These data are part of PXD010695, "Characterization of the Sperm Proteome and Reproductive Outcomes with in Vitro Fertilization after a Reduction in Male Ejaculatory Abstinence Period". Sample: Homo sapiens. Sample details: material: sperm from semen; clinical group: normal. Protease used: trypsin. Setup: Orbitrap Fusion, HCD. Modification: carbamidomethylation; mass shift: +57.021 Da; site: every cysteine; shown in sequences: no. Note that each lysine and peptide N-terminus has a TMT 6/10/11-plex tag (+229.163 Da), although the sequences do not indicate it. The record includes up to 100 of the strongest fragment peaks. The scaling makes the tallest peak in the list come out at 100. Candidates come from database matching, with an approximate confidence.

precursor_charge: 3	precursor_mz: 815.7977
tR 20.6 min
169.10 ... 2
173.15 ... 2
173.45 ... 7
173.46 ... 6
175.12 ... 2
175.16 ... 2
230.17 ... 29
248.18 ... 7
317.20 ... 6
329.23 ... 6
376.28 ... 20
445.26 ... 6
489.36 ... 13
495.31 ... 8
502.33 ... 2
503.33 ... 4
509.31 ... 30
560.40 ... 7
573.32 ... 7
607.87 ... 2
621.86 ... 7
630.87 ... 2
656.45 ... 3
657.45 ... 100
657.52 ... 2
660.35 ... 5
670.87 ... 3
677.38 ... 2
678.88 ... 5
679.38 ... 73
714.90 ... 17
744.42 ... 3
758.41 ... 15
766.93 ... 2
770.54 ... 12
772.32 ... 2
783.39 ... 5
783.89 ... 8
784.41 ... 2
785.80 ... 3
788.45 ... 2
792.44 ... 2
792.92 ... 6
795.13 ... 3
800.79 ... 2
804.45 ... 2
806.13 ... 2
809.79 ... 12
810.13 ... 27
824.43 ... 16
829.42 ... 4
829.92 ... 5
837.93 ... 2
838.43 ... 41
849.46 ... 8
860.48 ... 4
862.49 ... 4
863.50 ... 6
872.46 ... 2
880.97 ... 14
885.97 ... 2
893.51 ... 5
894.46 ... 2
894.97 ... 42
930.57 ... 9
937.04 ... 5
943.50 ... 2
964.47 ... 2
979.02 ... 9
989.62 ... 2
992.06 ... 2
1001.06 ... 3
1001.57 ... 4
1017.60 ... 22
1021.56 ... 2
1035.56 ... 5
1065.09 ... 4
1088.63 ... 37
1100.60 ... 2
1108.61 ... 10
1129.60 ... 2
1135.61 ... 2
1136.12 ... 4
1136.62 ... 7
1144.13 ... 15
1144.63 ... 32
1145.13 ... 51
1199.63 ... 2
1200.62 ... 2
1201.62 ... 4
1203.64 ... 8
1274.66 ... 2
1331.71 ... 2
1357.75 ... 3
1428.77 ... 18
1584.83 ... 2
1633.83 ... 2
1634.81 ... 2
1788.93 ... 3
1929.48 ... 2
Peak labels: internal PA (169.10); cleaved tag (230.17); b(1) (317.20); y(4)++ (329.23); y(1) (376.28); b(2) (445.26); y(2) (489.36); b(5)++ (509.31); y(3) (560.40); b(3) (573.32); b(7)++ (621.86); y(4) (657.45); b(4) (660.35); b(8)-NH3++ (670.87); b(8)++ (679.38); b(9)++ (714.90); b(10)++ (758.41); y(5) (770.54); precursor-H2O+++ (809.79); precursor-NH3+++ (810.13); b(11)-H2O++ (829.42); b(11)-H2O++ M+1 (829.92); b(11)++ (838.43); b(12)-H2O++ (885.97); y(12)++ (893.51); b(12)++ (894.97); y(6) (930.57); y(13)++ (937.04); b(13)++ (943.50); b(14)++ (979.02); a(5) (989.62); y(14)-H2O++ (992.06); y(14)++ (1001.06); y(14)++ M+1 (1001.57); b(5) (1017.60); b(15)++ (1035.56); y(15)++ (1065.09); y(8) (1088.63); y(10) (1331.71); b(8) (1357.75); b(9) (1428.77); b(12) (1788.93)
Assignment: SQQSKPQDASCLPALK
Certainty: firm
Competing matches: none
PTMs: only the fixed ones | Calculated monoisotopic mass: 2444.3666 Da | Explained intensity: 67% | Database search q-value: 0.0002 | Protein match: Presequence protease, mitochondrial (PITRM1, Q5JRX3) | Position in protein: 546-561 | Species: Homo sapiens | Observed mass: 2444.371 Da | Residues the ladder does not order: none